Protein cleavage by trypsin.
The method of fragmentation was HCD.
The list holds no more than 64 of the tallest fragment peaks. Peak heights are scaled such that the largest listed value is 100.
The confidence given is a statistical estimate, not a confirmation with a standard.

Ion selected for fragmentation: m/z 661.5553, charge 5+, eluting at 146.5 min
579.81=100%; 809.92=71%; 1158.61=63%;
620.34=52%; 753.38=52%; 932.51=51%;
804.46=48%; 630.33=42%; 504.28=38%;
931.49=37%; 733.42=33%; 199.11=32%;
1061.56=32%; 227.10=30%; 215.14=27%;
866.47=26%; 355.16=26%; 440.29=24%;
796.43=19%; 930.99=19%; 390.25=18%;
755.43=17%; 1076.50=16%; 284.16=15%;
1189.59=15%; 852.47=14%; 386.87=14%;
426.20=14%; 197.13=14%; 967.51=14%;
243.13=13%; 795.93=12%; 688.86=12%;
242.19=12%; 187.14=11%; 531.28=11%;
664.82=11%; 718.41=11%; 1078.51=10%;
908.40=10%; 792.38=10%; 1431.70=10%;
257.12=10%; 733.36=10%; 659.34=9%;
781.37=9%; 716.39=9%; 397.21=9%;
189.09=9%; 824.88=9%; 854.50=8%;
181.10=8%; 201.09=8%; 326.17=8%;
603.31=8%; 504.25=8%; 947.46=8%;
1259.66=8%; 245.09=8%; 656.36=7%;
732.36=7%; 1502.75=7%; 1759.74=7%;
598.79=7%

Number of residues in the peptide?
30 residues long.

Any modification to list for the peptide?
No, there is none to report.

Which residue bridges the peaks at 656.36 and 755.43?
The difference is 99.07, which corresponds to valine (V), residue mass 99.07.

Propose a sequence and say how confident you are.
#1 TSIKPEVVVGNHDELLEALTPEQAITESKR, probability 0.99

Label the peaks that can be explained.
internal TP-H2O: 181.10
internal LT-CO: 187.14
b2: 189.09
internal LT-H2O: 197.13
internal TP: 199.11
internal EA: 201.09
internal LT: 215.14
internal PE: 227.10
internal IK: 242.19
internal EL: 243.13
b3-H2O: 284.16
internal PEV: 326.17
internal PEQ: 355.16
y10+++: 386.87
y3: 390.25
internal PEQA: 426.20
y9++: 531.28
y10++: 579.81
y5-NH3: 603.31
y5: 620.34
y11++: 630.33
b6: 656.36
b13++: 688.86
y6-NH3: 716.39
y6: 733.42
b14++: 753.38
b7: 755.43
y7: 804.46
b15++: 809.92
b8: 854.50
b16++: 866.47
b17++: 930.99
b17++ 13C: 931.49
y8: 932.51
y9: 1061.56
y10: 1158.61
y11: 1259.66

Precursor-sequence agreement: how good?
The theoretical value, m/z 661.5544, yields a relative error of +1.3 ppm.

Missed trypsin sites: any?
1 found, after K29.

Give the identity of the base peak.
Peak m/z 579.81 -> y10++: the last 10 residues (PEQAITESKR), charge 2+.

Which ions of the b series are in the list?
b2, b6, b7, b8, b13, b14, b15, b16 and b17.